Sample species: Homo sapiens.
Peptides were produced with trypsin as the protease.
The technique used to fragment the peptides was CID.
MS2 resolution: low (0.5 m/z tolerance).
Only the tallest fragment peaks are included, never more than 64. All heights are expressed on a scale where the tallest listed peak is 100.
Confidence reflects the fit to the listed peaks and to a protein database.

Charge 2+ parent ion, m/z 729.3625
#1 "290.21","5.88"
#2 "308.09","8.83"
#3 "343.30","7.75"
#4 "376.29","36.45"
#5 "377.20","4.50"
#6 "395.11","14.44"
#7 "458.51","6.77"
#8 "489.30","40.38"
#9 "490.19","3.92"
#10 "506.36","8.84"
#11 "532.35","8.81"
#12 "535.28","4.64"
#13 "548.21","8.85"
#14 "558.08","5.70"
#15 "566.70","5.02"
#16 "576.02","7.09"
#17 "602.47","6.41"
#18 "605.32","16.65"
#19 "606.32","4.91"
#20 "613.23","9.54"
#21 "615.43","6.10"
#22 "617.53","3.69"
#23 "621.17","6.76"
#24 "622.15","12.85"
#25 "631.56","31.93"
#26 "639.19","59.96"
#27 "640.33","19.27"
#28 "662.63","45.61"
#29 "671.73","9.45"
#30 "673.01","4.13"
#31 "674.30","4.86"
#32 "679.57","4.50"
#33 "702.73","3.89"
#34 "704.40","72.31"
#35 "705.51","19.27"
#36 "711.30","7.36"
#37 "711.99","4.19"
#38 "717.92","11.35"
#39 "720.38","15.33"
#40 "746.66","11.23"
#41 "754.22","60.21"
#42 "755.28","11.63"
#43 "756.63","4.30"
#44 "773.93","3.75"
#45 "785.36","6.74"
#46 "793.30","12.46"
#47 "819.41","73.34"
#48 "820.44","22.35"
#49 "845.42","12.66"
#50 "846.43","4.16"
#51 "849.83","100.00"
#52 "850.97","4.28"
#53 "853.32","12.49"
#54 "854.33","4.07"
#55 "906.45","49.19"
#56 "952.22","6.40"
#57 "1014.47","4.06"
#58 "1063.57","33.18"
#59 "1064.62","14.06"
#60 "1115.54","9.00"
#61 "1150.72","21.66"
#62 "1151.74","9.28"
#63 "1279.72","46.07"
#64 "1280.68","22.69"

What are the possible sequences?
(+229.16)-IYVVDPFSEC(+57.02) [very high]

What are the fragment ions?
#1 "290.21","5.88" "?"
#2 "308.09","8.83" "y2+"
#3 "343.30","7.75" "b1+"
#4 "376.29","36.45" "?"
#5 "377.20","4.50" "?"
#6 "395.11","14.44" "y3+"
#7 "458.51","6.77" "?"
#8 "489.30","40.38" "?"
#9 "490.19","3.92" "?"
#10 "506.36","8.84" "b2+"
#11 "532.35","8.81" "?"
#12 "535.28","4.64" "?"
#13 "548.21","8.85" "?"
#14 "558.08","5.70" "?"
#15 "566.70","5.02" "?"
#16 "576.02","7.09" "?"
#17 "602.47","6.41" "?"
#18 "605.32","16.65" "b3+"
#19 "606.32","4.91" "b3+ isotope"
#20 "613.23","9.54" "?"
#21 "615.43","6.10" "?"
#22 "617.53","3.69" "?"
#23 "621.17","6.76" "y5-H2O+"
#24 "622.15","12.85" "?"
#25 "631.56","31.93" "?"
#26 "639.19","59.96" "y5+"
#27 "640.33","19.27" "y5+ isotope"
#28 "662.63","45.61" "?"
#29 "671.73","9.45" "?"
#30 "673.01","4.13" "?"
#31 "674.30","4.86" "?"
#32 "679.57","4.50" "?"
#33 "702.73","3.89" "?"
#34 "704.40","72.31" "b4+"
#35 "705.51","19.27" "b4+ isotope"
#36 "711.30","7.36" "?"
#37 "711.99","4.19" "?"
#38 "717.92","11.35" "?"
#39 "720.38","15.33" "prec-H2O++"
#40 "746.66","11.23" "?"
#41 "754.22","60.21" "y6+"
#42 "755.28","11.63" "y6+ isotope"
#43 "756.63","4.30" "?"
#44 "773.93","3.75" "?"
#45 "785.36","6.74" "?"
#46 "793.30","12.46" "?"
#47 "819.41","73.34" "b5+"
#48 "820.44","22.35" "b5+ isotope"
#49 "845.42","12.66" "?"
#50 "846.43","4.16" "?"
#51 "849.83","100.00" "?"
#52 "850.97","4.28" "?"
#53 "853.32","12.49" "y7+"
#54 "854.33","4.07" "y7+ isotope"
#55 "906.45","49.19" "?"
#56 "952.22","6.40" "?"
#57 "1014.47","4.06" "?"
#58 "1063.57","33.18" "b7+"
#59 "1064.62","14.06" "b7+ isotope"
#60 "1115.54","9.00" "y9+"
#61 "1150.72","21.66" "b8+"
#62 "1151.74","9.28" "b8+ isotope"
#63 "1279.72","46.07" "b9+"
#64 "1280.68","22.69" "b9+ isotope"

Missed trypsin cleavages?
Missed cleavages: none.